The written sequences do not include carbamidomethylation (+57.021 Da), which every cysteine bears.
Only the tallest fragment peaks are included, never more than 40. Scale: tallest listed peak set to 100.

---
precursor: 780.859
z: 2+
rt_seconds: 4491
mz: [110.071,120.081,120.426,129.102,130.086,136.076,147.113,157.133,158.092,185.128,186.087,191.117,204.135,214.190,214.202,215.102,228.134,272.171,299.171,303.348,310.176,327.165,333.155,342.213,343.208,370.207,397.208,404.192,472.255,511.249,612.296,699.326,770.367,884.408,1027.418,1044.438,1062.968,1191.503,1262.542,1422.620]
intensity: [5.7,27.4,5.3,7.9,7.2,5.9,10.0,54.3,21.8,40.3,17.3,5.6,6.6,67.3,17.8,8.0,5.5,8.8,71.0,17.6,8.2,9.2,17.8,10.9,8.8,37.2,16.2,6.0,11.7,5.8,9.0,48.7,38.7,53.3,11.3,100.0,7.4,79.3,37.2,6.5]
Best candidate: ALNAFCNASTNSYK (confident)
PTMs: only the fixed ones | Calculated mass: 1559.7038 Da | Share of listed intensity explained: 79% | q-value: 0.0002
Annotation:
120.08 → Imm-F
129.10 → y1-H2O
130.09 → y1-NH3
136.08 → Imm-Y
147.11 → y1
157.13 → a2
158.09 → int(NA-CO)
185.13 → b2
186.09 → int(NA)
228.13 → int(LN)
299.17 → b3
310.18 → y2
333.16 → int(NAF)
342.21 → a4
370.21 → b4
397.21 → y3
511.25 → y4
612.30 → y5
699.33 → y6
770.37 → y7
884.41 → y8
1027.42 → y9-NH3
1044.44 → y9
1191.50 → y10
1262.54 → y11

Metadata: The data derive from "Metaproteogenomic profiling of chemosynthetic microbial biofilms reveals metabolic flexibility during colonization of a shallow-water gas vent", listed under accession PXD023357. The proteins underwent trypsin digestion.